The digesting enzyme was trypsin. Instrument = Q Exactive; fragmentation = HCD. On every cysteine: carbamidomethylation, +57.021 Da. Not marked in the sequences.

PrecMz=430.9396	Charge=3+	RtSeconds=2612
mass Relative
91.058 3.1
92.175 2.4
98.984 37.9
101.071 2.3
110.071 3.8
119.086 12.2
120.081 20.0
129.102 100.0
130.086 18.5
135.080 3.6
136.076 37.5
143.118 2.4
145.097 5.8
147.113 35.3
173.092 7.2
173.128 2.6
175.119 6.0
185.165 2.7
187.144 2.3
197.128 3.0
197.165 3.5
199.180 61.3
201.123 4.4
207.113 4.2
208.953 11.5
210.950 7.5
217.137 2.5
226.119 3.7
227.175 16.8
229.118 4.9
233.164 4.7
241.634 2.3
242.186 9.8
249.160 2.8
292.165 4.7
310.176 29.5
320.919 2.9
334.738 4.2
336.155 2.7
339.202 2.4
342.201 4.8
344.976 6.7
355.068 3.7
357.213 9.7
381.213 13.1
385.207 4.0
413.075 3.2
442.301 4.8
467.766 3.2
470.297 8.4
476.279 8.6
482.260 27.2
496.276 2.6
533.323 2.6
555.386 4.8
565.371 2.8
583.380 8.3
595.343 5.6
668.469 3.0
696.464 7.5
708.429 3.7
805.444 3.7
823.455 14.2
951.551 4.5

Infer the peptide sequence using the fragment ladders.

Since the precursor at m/z 430.9396 has charge 3+, its neutral mass is 1289.797 Da.

y series, read from the C-terminus, beginning at water plus a proton (19.018):
y1 147.113: +128.095 = K
y2 310.176: +163.063 = Y
y3 381.213: +71.037 = A
y4 482.260: +101.047 = T
y5 595.343: +113.083 = L/I
y6 708.429: +113.086 = L/I
y7 823.455: +115.026 = D
y8 951.551: +128.096 = K
Subtract the last y ion from the whole peptide (MH+): 339.25 = a stretch that the mass alone does not identify

Stepping through the b ions from the N-terminus, beginning from a proton (1.007):
b2 227.175: +226.168 = perhaps L/I + L/I
b(n) 583.380: +356.205 = a stretch that the mass alone does not identify
b(n) 696.464: +113.084 = L/I

The complement of y 951.551 lies 113.09 from b 227.175: L/I

So far the sequence reads [gap 226.168]LKDLLTAYK, with masses in place of the unread parts. Mass does not tell L from I, so L stands for either.

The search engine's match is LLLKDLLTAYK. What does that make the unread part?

226.168 Da is LL, whose residues add up to 226.168.
Peptide mass: 1289.796 Da (calculated).

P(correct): 99%
Annotated peaks:
m/z 147.113: y1
m/z 310.176: y2
m/z 381.213: y3
m/z 482.260: y4
m/z 241.634: y4 2+
m/z 595.343: y5
m/z 708.429: y6
m/z 823.455: y7
m/z 951.551: y8
m/z 476.279: y8 2+
m/z 227.175: b2
m/z 583.380: b5
m/z 696.464: b6
m/z 129.102: y1-H2O
m/z 130.086: y1-NH3
m/z 292.165: y2-H2O
m/z 805.444: y7-H2O
m/z 467.766: y8-NH3 2+
m/z 565.371: b5-H2O
m/z 199.180: a2
m/z 555.386: a5
m/z 668.469: a6
m/z 145.097: int TA-CO
m/z 173.092: int TA
m/z 201.123: int DL-CO
m/z 229.118: int DL
m/z 242.186: int LK
m/z 336.155: int TAY
m/z 342.201: int DLL
m/z 357.213: int LKD
m/z 470.297: int LLKD
m/z 136.076: imm Y